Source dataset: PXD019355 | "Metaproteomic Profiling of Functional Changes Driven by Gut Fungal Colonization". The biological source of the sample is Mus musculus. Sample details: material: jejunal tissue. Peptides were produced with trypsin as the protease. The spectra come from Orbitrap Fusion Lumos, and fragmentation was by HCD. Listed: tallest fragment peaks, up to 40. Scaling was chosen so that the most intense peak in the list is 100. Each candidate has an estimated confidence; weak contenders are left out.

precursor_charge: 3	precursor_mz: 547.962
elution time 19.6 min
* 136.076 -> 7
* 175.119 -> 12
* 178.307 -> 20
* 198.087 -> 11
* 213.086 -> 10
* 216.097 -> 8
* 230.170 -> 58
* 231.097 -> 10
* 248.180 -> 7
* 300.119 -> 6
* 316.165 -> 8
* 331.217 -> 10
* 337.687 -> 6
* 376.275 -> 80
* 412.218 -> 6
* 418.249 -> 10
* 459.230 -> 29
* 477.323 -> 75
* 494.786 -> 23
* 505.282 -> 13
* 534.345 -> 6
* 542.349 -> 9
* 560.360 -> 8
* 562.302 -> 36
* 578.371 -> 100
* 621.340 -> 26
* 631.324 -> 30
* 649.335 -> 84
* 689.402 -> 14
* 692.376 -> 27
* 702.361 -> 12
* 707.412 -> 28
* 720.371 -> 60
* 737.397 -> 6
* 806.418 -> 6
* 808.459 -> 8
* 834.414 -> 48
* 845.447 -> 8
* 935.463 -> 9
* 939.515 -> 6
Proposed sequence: (tmt)-TSSGSANTETTK(tmt), probability 99%
Monoisotopic mass: 1640.8623 Da; Matched intensity: 83%; Cleavages seen: 11 of 11; Source protein: Non-selective voltage-gated ion channel VDAC1 (Vdac1, Q60932); Stretches of unproven order: none
Labelled peaks: 376.275 is y1, 477.323 is y2, 578.371 is y3, 707.412 is y4, 808.459 is y5, 331.217 is b1, 418.249 is b2, 505.282 is b3, 562.302 is b4, 649.335 is b5, 720.371 is b6, 834.414 is b7, 935.463 is b8, 560.360 is y3-H2O, 689.402 is y4-H2O, 631.324 is b5-H2O, 702.361 is b6-H2O, 621.340 is a5, 692.376 is a6, 806.418 is a7, 198.087 is internal NT-H2O, 213.086 is internal TE-H2O, 216.097 is internal NT, 231.097 is internal TE, 230.170 is tag ion